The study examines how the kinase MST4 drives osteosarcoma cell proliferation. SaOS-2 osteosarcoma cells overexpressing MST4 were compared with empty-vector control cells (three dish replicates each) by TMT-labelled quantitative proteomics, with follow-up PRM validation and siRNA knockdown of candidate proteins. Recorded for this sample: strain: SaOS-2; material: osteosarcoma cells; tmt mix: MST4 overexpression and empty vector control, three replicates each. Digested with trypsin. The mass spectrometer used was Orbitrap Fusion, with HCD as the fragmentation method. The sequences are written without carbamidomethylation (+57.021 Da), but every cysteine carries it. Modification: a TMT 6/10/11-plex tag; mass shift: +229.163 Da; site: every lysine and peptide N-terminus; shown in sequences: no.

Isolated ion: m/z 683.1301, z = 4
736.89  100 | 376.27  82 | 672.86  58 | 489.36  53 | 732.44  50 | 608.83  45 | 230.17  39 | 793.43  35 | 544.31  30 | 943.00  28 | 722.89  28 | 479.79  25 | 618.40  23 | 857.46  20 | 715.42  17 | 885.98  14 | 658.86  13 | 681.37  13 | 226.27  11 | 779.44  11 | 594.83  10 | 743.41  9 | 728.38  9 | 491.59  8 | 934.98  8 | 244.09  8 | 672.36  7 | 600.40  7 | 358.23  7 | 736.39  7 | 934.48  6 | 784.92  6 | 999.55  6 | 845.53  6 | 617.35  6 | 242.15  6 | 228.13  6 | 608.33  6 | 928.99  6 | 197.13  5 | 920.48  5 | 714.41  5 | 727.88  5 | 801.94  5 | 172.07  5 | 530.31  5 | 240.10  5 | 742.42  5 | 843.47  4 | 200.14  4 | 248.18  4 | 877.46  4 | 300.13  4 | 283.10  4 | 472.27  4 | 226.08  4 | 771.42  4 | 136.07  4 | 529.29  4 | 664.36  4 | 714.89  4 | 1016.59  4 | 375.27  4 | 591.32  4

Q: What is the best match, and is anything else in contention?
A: QNEKEEQQLQGNINELK
How sure: almost certain, 99%

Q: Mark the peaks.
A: 172.07 = internal-GN | 200.14 = internal-NI-CO | 226.08 = internal-NE-H2O | 228.13 = internal-NI | 230.17 = intact tag | 242.15 = internal-QL | 244.09 = internal-NE | 300.13 = internal-QGN | 358.23 = b1 | 376.27 = y1 | 472.27 = b2 | 479.79 = b4^2+ | 489.36 = y2 | 544.31 = b5^2+ | 608.83 = b6^2+ | 618.40 = y3 | 672.86 = b7^2+ | 715.42 = y4-NH3 | 727.88 = b8-H2O^2+ | 728.38 = b8-NH3^2+ | 732.44 = y4 | 736.89 = b8^2+ | 784.92 = b9-NH3^2+ | 793.43 = b9^2+ | 845.53 = y5 | 857.46 = b10^2+ | 877.46 = b11-NH3^2+ | 885.98 = b11^2+ | 934.48 = b12-NH3^2+ | 934.98 = b12-NH3^2+ isotope | 943.00 = b12^2+ | 1016.59 = y7

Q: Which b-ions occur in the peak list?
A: b1, b2, b4, b5, b6, b7, b8, b9, b10, b11 and b12.

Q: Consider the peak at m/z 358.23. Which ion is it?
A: The m/z 358.23 peak is b1, meaning the first residue (Q), charge 1+.

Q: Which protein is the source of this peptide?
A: Early endosome antigen 1 (EEA1, Q15075), residues 949 to 965.

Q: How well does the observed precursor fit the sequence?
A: Calculated m/z 683.1314 implies an error of -1.9 ppm.